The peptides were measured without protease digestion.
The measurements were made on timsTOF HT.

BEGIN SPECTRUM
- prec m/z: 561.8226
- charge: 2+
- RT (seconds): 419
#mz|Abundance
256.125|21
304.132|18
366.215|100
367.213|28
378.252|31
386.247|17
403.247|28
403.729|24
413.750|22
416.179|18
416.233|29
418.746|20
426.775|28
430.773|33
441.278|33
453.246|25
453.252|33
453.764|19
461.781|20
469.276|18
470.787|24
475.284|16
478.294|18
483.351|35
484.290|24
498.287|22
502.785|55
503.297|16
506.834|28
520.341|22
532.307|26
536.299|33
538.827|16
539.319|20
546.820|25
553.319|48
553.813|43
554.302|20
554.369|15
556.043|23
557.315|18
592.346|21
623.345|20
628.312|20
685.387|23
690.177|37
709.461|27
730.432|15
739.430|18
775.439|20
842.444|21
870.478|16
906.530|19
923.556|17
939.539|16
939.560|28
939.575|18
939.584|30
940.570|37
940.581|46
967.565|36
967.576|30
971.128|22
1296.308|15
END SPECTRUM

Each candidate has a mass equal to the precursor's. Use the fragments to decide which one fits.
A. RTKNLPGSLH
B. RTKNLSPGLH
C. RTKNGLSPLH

Option C.

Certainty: high, 99%
Peaks accounted for:
366.215,y3
453.246,y4
623.345,y6
386.247,b3
557.315,b5
967.565,b9
484.290,b9 2+
739.430,b7-H2O
418.746,b8-H2O 2+
475.284,b9-H2O 2+
939.575,a9
553.319,parent-NH3 2+